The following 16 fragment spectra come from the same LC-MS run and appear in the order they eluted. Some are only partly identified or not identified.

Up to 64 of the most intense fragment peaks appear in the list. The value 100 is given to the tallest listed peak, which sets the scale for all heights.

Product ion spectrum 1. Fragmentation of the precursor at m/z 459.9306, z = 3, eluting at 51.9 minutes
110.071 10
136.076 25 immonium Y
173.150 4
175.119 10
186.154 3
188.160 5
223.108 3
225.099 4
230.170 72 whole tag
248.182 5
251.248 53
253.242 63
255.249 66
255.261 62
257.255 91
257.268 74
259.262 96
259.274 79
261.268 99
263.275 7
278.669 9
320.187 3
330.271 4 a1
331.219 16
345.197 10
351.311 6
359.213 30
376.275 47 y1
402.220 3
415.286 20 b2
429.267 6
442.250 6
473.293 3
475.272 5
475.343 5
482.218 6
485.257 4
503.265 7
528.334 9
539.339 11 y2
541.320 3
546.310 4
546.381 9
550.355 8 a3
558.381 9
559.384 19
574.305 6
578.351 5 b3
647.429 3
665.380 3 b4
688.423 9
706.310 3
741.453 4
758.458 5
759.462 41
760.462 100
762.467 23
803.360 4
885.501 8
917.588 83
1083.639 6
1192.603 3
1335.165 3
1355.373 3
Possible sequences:
* K[+229.1629]GYSSSYK[+229.1629], probability 75%
Measured neutral mass: 1376.770 Da

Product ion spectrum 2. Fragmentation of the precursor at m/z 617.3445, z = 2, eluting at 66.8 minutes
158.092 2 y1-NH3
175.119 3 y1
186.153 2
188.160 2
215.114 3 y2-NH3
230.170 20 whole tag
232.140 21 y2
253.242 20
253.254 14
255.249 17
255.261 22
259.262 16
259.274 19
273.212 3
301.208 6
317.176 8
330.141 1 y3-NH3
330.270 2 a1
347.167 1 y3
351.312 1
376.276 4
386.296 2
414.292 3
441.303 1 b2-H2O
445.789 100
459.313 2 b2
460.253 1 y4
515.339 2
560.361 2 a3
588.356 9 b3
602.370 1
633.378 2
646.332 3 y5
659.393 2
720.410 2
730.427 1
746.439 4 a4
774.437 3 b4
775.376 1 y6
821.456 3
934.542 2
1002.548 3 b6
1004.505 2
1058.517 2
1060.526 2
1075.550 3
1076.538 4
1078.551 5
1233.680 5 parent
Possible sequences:
* K[+229.1629]TEWLDGR, probability 75%
* [+229.1629]-KTEWLDGR, probability 15%
Measured neutral mass: 1232.674 Da

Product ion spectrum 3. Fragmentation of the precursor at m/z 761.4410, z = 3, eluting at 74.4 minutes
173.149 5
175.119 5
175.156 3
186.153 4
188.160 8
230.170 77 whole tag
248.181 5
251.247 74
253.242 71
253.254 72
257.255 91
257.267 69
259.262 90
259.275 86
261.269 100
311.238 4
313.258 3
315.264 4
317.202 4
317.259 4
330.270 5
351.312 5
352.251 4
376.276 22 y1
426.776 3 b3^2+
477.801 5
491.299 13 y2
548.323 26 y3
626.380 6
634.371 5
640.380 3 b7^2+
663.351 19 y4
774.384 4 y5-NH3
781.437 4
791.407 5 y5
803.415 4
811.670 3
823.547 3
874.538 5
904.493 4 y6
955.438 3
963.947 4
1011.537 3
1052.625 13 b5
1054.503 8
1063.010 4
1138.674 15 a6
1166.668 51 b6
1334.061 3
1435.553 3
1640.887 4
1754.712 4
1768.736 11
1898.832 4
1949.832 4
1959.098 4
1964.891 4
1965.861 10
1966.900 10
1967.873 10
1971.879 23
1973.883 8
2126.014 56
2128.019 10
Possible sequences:
* [+229.1629]-K[+229.1629]QHEANIVLQN[+0.9840]GDK[+229.1629], probability 85%
Mods: a TMT 6/10/11-plex tag on the N-terminus, a TMT 6/10/11-plex tag on K1, deamidation on N11 and a TMT 6/10/11-plex tag on K14 | Molecular formula: C91[13C]12H171N24[15N]3O30 | Measured neutral mass: 2281.301 Da

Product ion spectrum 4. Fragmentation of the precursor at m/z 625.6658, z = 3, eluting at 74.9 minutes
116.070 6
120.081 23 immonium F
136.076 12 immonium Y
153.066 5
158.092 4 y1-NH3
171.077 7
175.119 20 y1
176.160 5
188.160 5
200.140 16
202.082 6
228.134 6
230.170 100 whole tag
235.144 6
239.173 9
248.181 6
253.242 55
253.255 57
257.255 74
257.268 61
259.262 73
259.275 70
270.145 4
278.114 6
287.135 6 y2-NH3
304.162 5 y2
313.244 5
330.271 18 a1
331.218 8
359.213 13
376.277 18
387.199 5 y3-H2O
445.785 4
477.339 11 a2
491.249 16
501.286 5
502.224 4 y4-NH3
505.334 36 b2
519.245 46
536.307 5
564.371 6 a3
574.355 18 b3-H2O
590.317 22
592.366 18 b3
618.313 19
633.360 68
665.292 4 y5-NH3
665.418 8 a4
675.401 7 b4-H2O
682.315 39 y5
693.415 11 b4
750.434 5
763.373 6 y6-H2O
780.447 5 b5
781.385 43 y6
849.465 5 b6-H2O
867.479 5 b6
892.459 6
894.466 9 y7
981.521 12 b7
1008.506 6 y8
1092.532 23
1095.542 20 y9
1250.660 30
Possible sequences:
* K[+229.1629]FSTSSNIVYNTER, probability 95%
Mods: a TMT 6/10/11-plex tag on K1 | Molecular formula: C79[13C]4H132N21[15N]O27 | Measured neutral mass: 1873.976 Da

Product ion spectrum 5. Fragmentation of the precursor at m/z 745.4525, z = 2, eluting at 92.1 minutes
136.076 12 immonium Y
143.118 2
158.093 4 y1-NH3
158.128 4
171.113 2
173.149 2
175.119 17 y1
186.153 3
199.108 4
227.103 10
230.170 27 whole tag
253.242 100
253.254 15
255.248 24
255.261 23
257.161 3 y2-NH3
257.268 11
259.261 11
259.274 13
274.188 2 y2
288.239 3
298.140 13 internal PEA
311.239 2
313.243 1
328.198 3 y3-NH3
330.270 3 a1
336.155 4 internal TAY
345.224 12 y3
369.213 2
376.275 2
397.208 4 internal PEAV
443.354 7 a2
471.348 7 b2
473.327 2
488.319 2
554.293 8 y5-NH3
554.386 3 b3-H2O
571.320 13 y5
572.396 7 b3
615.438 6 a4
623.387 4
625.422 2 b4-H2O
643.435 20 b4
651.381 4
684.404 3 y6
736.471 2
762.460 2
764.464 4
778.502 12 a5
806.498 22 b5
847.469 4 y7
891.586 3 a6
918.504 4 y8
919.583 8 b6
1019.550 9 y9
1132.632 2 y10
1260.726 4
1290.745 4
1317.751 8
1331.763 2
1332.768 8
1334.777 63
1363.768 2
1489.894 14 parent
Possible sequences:
* K[+229.1629]ITAYIPEAVR, probability 75%
* [+229.1629]-KITAYIPEAVR, probability 20%
Measured neutral mass: 1488.890 Da

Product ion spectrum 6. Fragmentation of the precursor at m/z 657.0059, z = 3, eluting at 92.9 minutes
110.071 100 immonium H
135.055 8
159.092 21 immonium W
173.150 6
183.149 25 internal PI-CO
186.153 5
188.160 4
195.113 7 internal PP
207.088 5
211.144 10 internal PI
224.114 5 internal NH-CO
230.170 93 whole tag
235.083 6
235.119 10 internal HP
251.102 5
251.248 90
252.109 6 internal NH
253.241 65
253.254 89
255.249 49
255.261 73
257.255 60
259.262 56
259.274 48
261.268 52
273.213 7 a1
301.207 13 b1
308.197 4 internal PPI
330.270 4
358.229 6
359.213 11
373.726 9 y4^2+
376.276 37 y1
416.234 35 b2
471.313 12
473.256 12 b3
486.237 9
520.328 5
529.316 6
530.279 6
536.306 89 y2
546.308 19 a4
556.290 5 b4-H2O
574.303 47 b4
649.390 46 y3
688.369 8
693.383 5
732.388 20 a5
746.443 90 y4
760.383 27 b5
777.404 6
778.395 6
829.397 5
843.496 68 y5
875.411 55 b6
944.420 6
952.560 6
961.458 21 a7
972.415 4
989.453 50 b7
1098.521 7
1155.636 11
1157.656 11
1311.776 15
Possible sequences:
* [+229.1629]-ADGTWN[+0.9840]NHPPIC[+57.0215]K[+229.1629], probability 95%
* [+229.1629]-ADGTWNN[+0.9840]HPPIC[+57.0215]K[+229.1629], probability 5%
Mods: a TMT 6/10/11-plex tag on the N-terminus, deamidation on N6, carbamidomethylation on C12 and a TMT 6/10/11-plex tag on K13 | Molecular formula: C81[13C]8H135N21[15N]2O25S | Measured neutral mass: 1967.996 Da

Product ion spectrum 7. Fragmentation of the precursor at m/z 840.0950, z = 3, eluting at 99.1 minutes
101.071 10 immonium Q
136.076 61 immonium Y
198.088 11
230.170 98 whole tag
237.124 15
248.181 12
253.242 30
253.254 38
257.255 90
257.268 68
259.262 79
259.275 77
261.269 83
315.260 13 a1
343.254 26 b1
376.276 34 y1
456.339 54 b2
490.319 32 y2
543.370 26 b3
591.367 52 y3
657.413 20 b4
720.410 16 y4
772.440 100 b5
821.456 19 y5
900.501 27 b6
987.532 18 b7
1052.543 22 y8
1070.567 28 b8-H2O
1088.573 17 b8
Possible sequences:
* [+229.1629]-LLSNDQSTYGSAGSSTETNK[+229.1629], probability 75%
Measured neutral mass: 2517.263 Da

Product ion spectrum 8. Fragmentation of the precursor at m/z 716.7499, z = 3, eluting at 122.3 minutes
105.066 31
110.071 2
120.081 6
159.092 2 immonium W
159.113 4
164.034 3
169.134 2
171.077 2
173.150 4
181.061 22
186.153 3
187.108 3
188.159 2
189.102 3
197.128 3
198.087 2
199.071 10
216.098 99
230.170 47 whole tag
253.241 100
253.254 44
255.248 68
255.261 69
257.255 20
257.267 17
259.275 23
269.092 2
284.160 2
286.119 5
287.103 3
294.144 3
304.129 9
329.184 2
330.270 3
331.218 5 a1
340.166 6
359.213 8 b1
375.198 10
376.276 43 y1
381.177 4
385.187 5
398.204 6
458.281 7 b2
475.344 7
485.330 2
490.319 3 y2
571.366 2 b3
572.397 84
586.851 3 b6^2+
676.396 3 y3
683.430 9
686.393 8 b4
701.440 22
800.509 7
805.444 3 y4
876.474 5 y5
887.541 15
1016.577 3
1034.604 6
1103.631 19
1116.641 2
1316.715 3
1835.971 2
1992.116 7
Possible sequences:
* [+229.1629]-EVLDK[+229.1629]EVAEWNK[+229.1629] as its M+1 isotope, probability 90%
Mods: a TMT 6/10/11-plex tag on the N-terminus, a TMT 6/10/11-plex tag on K5 and a TMT 6/10/11-plex tag on K12 | Molecular formula: C89[13C]12H162N19[15N]3O28 | Measured neutral mass: 2147.228 Da (M+1 peak)

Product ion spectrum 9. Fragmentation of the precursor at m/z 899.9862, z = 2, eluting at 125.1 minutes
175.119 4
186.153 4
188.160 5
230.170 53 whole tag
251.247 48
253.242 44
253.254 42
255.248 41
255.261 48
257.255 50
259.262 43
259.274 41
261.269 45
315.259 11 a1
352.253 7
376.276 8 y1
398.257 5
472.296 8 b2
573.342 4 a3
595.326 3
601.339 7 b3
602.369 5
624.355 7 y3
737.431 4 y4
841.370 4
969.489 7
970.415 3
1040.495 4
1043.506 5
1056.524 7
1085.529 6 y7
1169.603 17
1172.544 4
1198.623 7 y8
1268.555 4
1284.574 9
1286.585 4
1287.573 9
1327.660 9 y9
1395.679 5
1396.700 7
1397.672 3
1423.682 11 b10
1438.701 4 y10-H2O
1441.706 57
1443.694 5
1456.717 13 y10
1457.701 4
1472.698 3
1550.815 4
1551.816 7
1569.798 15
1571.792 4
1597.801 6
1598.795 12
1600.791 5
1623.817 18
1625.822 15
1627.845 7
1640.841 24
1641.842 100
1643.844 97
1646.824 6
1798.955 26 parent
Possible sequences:
* [+229.1629]-IEELC[+57.0215]TSIPEK[+229.1629] plus a sodium ion in place of a proton (+21.982 Da), site not determined, probability 40%
Measured neutral mass: 1797.958 Da

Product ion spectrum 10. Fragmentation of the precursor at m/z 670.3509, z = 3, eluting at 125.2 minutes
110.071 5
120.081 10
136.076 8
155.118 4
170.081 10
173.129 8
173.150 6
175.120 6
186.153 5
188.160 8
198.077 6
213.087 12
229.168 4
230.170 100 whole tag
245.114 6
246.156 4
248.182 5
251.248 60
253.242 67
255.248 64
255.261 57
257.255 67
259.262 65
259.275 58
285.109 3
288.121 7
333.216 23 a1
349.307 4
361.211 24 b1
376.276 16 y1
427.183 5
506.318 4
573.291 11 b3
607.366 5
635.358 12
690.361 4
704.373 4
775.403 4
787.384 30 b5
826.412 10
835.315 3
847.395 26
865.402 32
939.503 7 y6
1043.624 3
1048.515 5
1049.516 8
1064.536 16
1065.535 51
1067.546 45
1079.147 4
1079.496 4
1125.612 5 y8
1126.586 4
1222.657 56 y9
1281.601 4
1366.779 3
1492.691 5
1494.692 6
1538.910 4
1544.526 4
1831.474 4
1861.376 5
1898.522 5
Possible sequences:
* [+229.1629]-MPDVDPSVQANLDK[+229.1629], carrying a sodium ion in place of a proton (+21.982 Da) at an undetermined site, probability 30%
Measured neutral mass: 2008.031 Da

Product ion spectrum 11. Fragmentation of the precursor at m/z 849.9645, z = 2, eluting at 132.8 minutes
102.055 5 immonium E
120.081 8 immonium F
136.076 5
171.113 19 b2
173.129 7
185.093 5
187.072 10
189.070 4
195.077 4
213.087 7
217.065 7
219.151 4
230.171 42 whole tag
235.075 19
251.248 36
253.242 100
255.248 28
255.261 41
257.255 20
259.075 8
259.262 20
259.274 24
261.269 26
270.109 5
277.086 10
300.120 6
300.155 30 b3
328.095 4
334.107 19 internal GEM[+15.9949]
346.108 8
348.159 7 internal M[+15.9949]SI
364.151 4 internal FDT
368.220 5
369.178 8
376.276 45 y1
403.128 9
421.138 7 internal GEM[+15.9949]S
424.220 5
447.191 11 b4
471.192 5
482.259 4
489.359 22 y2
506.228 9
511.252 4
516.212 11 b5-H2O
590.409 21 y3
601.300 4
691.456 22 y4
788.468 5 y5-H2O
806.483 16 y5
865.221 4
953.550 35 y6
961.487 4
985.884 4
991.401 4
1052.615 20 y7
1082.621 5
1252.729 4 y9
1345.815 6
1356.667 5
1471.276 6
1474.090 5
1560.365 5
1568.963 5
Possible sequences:
* LGEM[+15.9949]SIVFDTTLK[+229.1629], probability 99%
Mods: oxidation on M4 and a TMT 6/10/11-plex tag on K13 | Molecular formula: C73[13C]4H128N15[15N]O24S | Measured neutral mass: 1697.914 Da

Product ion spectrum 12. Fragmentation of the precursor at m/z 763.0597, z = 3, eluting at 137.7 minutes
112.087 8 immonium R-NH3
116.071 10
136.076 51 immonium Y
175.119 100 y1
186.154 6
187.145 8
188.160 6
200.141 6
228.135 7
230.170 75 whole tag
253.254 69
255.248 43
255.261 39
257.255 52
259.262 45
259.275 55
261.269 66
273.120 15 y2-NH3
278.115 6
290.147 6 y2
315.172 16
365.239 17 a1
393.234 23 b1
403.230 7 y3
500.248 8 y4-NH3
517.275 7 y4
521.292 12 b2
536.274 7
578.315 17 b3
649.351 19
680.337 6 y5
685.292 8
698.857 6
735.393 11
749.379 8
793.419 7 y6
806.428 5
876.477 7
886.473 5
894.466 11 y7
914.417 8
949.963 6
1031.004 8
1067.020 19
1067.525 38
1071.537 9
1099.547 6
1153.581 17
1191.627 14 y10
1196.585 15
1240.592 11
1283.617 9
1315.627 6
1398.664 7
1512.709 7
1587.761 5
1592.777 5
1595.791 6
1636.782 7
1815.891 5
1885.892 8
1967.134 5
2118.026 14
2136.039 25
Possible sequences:
* [+229.1629]-YQGSNLN[+0.9840]SPSLTIYNLDR as its M+2 isotope, probability 60%
* [+229.1629]-YQGSN[+0.9840]LNSPSLTIYNLDR as its M+2 isotope, probability 25%
Measured neutral mass: 2286.157 Da (M+2 peak)

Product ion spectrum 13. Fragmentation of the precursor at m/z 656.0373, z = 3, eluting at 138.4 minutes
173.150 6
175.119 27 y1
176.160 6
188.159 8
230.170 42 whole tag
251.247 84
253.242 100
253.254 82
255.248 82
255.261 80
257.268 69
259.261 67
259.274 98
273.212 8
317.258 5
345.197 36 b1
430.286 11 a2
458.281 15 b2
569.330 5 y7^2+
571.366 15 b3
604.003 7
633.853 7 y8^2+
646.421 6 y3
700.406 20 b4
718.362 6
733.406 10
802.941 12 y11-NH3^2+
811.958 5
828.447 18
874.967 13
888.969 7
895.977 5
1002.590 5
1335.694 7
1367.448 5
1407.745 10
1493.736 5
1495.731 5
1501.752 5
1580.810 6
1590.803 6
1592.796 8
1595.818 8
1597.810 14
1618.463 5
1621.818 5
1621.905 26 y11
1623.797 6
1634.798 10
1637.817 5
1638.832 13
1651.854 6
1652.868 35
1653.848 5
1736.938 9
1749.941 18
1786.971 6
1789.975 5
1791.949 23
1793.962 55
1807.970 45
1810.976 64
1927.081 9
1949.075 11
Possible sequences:
* [+229.1629]-DLIEELVQENK[+229.1629]R and a sodium ion in place of a proton (+21.982 Da), position not fixed by the fragments, probability 40%
Measured neutral mass: 1965.090 Da

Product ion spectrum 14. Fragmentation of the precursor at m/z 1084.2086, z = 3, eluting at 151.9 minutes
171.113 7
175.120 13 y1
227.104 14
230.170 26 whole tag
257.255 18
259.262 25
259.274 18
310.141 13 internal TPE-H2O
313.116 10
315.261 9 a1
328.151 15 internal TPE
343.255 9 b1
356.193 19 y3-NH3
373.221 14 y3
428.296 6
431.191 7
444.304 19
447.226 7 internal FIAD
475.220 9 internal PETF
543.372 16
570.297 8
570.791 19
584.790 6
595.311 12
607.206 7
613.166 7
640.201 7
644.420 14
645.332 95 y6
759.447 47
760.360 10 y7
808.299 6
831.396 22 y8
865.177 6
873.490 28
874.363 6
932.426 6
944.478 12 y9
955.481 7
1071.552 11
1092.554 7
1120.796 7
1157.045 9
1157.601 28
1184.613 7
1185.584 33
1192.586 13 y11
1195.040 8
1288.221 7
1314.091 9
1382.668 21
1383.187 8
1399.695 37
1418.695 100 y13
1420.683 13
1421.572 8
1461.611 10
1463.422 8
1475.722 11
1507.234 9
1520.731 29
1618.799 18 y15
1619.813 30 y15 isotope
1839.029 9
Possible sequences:
* [+229.1629]-IVVTDNM[+15.9949]DN[+0.9840]VNAVVTPETFIADASNPTR as its M+1 isotope, probability 25%
* [+229.1629]-IVVTDN[+0.9840]M[+15.9949]DNVNAVVTPETFIADASNPTR as its M+1 isotope, probability 25%
* [+229.1629]-IVVTDNM[+15.9949]DN[+0.9840]VN[+0.9840]AVVTPETFIADASNPTR, probability 15%
* [+229.1629]-IVVTDN[+0.9840]M[+15.9949]DNVN[+0.9840]AVVTPETFIADASNPTR, probability 15%
Measured neutral mass: 3249.604 Da (M+1 peak)

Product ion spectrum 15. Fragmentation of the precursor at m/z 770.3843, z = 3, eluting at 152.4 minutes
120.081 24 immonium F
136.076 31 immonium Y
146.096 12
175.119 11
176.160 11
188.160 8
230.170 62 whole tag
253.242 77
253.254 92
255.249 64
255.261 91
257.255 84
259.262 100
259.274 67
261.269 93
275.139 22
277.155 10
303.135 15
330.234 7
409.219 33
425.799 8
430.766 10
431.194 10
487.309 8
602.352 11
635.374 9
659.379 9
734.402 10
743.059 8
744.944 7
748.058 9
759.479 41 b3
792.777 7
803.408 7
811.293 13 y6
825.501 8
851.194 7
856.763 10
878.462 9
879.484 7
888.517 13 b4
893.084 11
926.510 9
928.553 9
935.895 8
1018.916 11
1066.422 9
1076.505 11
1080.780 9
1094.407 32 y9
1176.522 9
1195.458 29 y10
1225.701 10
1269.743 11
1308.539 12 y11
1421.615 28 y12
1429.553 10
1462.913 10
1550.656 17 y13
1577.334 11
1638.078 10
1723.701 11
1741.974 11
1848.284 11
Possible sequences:
* [+229.1629]-K[+229.1629]GDEIITGPEMYFEAE and a sodium ion in place of a proton (+21.982 Da), position not fixed by the fragments, probability 40%
Measured neutral mass: 2308.131 Da

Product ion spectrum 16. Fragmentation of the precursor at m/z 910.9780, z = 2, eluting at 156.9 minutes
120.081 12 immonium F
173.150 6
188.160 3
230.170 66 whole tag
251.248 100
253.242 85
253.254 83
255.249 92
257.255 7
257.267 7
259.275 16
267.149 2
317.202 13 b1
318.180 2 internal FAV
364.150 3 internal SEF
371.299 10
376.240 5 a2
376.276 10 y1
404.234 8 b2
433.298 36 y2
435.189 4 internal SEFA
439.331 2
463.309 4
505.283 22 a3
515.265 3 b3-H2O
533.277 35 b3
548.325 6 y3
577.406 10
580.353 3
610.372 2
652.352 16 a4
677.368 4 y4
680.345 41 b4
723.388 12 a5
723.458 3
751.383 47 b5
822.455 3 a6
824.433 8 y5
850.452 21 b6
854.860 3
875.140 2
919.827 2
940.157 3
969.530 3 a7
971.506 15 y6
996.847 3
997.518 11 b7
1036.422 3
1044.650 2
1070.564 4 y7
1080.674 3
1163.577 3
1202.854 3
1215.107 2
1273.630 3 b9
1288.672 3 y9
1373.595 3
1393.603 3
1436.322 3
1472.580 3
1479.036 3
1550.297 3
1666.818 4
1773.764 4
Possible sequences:
* [+229.1629]-SSEFAVFFEDGK[+229.1629], probability 75%
Measured neutral mass: 1819.941 Da

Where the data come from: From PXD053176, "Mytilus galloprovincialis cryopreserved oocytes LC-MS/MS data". Organism(s): Mytilus galloprovincialis. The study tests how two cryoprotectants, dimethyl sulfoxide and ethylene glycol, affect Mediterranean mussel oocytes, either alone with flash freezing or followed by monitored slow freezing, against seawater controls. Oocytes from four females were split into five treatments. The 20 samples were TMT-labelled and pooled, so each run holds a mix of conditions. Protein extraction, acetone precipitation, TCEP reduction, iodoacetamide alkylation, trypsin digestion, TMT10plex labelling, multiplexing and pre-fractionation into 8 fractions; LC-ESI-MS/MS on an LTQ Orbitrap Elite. Recorded for this sample: material: oocytes; multiplexed conditions: seawater control, DMSO 1.5 M, ethylene glycol 1.5 M, each cryoprotectant with flash freezing or monitored slow freezing; fraction: 4. Proteolysis: trypsin. What were the spectra measured on? LTQ Orbitrap Elite.